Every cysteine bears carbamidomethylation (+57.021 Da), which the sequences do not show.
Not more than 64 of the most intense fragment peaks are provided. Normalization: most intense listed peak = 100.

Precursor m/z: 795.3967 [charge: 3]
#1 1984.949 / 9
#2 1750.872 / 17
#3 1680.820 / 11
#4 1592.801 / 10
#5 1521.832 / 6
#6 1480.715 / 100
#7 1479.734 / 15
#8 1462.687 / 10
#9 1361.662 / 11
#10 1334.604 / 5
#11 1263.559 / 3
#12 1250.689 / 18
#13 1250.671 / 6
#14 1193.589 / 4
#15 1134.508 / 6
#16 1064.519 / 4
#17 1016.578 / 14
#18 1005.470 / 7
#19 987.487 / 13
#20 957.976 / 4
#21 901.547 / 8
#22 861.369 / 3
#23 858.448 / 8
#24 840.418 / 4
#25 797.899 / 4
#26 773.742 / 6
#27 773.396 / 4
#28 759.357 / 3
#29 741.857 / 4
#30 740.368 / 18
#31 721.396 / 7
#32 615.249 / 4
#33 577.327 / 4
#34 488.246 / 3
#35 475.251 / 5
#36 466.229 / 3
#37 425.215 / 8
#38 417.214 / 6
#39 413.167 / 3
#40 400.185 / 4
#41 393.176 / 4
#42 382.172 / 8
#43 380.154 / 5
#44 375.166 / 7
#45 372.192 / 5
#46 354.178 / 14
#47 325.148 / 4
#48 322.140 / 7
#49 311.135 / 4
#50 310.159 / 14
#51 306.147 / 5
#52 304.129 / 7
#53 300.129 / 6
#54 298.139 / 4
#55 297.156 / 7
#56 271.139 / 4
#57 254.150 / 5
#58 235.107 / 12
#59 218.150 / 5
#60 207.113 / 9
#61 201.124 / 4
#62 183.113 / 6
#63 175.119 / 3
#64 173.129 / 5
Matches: {"GANGVAYASLPDN(-nh3)AIEHFVEQAK": "very low, 35%"}
Precursor neutral mass: 2383.168 Da
Fragment matches: 1480.72 = y13 | 987.49 = y8 | 1680.82 = y15 | 1462.69 = y13-H2O | 858.45 = y7 | 382.17 = b5-NH3 | 721.40 = y6 | 304.13 = internal YAS-H2O | 322.14 = internal YAS | 300.13 = b4 | 218.15 = y2 | 306.15 = internal AYA | 475.25 = y4 | 201.12 = y2-NH3 | 393.18 = internal AYAS | 957.98 = y17²⁺ | 271.14 = internal NGV

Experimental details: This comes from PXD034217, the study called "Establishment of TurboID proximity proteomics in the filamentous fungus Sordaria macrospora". The sample originates from Sordaria macrospora. Recorded for this sample: material: mycelium; medium: Sordaria Westergaard's medium with 50 nM biotin and 40 mg/L arginine; time: 4 days growth; treatment: biotin boost 10 µM, 30 min; extract: biotin affinity purification (Strep-Tactin). Peptides were produced with trypsin as the protease. Data were collected on Q Exactive HF. Note that fragments of known charge are reported as if singly charged.